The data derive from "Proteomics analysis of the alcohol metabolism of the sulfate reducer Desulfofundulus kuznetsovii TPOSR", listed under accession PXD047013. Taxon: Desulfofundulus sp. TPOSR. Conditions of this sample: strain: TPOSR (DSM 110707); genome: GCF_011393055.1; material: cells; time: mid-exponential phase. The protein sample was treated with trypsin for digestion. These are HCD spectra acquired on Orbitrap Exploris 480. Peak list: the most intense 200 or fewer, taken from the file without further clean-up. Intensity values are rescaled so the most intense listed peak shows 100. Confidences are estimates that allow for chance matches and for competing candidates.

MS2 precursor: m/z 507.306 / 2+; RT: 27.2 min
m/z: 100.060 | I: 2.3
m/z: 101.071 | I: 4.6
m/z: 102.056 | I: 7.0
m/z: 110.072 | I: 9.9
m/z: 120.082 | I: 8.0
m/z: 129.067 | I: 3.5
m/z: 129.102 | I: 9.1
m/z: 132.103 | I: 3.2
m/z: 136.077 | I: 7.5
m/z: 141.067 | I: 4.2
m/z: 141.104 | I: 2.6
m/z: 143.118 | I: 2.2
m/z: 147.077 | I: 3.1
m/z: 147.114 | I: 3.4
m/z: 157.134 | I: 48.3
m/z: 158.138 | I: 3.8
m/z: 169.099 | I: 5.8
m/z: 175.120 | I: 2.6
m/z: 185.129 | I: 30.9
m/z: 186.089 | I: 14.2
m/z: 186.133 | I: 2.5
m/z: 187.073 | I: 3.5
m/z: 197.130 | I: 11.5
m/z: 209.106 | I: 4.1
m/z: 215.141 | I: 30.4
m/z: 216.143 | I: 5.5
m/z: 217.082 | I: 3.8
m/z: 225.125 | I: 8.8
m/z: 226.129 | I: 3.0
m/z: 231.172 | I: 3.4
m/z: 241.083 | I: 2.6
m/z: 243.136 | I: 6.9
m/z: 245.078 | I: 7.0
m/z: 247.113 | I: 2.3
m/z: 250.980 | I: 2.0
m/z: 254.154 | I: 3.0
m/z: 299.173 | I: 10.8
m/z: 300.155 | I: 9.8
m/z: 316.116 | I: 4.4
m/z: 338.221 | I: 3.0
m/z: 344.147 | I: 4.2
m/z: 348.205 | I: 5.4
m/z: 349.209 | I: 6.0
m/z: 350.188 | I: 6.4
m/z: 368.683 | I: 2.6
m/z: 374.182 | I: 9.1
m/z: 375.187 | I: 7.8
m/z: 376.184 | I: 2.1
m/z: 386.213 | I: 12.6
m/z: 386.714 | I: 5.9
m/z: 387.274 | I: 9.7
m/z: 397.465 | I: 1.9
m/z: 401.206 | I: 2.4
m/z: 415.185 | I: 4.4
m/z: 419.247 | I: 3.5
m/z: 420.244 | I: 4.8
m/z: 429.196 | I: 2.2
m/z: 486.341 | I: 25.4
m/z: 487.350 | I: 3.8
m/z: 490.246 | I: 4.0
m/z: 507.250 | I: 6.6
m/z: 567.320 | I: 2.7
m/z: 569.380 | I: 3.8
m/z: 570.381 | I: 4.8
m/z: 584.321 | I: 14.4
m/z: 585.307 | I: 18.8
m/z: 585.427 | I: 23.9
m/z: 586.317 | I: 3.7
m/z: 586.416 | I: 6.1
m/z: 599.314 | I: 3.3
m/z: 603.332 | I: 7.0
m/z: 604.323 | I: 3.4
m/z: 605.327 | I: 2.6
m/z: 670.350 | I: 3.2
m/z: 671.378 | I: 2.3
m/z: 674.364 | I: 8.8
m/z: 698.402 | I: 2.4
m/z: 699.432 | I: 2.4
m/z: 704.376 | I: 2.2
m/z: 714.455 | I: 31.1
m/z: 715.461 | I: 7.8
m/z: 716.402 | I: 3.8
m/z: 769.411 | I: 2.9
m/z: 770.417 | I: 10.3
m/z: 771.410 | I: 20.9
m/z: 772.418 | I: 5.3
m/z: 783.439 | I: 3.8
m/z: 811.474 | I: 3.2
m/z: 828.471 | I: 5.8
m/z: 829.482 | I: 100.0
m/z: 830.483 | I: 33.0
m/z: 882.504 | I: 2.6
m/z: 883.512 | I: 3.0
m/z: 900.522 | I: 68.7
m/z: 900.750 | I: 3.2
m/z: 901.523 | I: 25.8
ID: IADEVVRVI (99%)
Mods: none; Theoretical neutral mass: 1012.5917 Da; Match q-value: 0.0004; Precursor neutral mass: 1012.597 Da; Termini: one end was not made by the enzyme; Residues the ladder does not order: none
Peak annotations:
102.056 → immonium E
132.103 → y1
157.134 → a2
158.138 → a2 M+1
185.129 → b2
186.133 → b2 M+1
187.073 → internal AD
217.082 → internal DE-CO
231.172 → y2
245.078 → internal DE
300.155 → b3
316.116 → internal ADE
344.147 → internal DEV
387.274 → y3
401.206 → a4
415.185 → internal ADEV
429.196 → b4
486.341 → y4
714.455 → y6
715.461 → y6 M+1
783.439 → b7
811.474 → y7-H2O
829.482 → y7
830.483 → y7 M+1
882.504 → b8
900.522 → y8
901.523 → y8 M+1